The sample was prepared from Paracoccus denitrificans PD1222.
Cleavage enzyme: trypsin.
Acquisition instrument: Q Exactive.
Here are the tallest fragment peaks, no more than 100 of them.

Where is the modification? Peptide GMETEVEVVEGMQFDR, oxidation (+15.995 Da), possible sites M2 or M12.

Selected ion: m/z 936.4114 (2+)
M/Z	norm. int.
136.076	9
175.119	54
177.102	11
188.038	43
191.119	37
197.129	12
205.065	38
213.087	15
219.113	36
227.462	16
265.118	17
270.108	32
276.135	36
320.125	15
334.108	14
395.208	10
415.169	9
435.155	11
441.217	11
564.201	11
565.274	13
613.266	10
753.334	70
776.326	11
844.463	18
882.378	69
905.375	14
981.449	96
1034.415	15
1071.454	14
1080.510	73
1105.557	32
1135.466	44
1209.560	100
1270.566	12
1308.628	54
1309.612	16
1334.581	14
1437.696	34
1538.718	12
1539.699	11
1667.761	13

The modification is located at M2, i.e. GM[Oxidation]ETEVEVVEGMQFDR. The fragment evidence, y8 at 981.449, y9 at 1080.510 and y10 at 1209.560, agrees with M2 but not with M12.

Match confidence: very high
Matched peaks: 175.12 = y1 | 205.07 = b2 | 270.11 = b3-CH4SO | 276.14 = int QF | 334.11 = b3 | 435.16 = b4 | 564.20 = b5 | 565.27 = y4 | 753.33 = y6 | 882.38 = y7 | 981.45 = y8 | 1080.51 = y9 | 1209.56 = y10 | 1308.63 = y11 | 1538.72 = y13 | 1667.76 = y14